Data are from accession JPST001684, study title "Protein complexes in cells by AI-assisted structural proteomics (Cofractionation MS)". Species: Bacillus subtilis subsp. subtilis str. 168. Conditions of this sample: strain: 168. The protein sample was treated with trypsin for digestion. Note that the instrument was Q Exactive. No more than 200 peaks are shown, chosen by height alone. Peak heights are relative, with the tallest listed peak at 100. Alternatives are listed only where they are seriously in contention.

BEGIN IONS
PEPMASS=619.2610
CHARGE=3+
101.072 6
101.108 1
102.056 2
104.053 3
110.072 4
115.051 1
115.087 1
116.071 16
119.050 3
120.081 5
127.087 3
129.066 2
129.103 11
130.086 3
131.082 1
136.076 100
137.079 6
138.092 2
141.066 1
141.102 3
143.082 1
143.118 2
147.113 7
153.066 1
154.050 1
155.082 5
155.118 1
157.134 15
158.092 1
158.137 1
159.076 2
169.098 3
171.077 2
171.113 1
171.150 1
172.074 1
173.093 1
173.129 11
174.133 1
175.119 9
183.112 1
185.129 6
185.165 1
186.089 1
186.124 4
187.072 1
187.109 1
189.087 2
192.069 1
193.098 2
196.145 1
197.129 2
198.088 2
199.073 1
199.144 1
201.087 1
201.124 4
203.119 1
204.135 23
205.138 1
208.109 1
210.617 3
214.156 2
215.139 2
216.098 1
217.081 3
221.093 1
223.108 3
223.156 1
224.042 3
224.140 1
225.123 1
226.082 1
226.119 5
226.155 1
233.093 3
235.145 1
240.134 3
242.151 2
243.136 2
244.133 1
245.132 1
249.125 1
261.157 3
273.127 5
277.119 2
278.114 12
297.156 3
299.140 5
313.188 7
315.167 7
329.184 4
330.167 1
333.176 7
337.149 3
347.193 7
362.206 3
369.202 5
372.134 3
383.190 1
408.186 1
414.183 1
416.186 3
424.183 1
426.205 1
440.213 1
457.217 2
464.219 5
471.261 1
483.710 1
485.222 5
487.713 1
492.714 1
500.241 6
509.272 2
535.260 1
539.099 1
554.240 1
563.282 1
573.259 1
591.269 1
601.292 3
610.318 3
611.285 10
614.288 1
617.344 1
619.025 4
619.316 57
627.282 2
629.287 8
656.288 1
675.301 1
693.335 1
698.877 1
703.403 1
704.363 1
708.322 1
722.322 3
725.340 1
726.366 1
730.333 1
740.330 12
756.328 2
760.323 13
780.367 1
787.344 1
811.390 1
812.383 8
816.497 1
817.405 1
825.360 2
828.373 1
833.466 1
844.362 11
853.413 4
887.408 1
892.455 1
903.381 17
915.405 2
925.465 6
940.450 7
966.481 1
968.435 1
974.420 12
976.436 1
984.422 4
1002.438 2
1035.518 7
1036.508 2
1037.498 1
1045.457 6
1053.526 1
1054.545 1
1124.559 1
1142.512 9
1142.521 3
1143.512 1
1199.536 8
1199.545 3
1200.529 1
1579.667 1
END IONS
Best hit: GGYYSEGPAAE[+14.0157]MEMGHR (confidence 0.90)
Formula: C78H114N22O27S2 | Species: Bacillus subtilis | Precursor neutral mass: 1854.761 Da | Order taken from the database: Y4-E6, G15-H16
Interpreted peaks:
  136.08 immonium Y
  903.38 y7
  760.32 y6
  974.42 y8
  278.11 b3
  1142.51 y10
  175.12 y1
  1199.54 y11
  629.29 y5
  137.08 immonium Y isotope
  500.24 y4
  1045.46 y9
  226.12 int(GPA)
  369.20 y3
  110.07 immonium H
  104.05 immonium M
  240.13 int(PAA)
  297.16 int(GPAA)
  102.06 immonium E
  115.05 b2
  1200.53 y11 isotope
  591.27 y11-H2O++
  1143.51 y10 isotope
  487.71 y8++
  383.19 int(PAAE[+14.0157])
  158.09 y1-NH3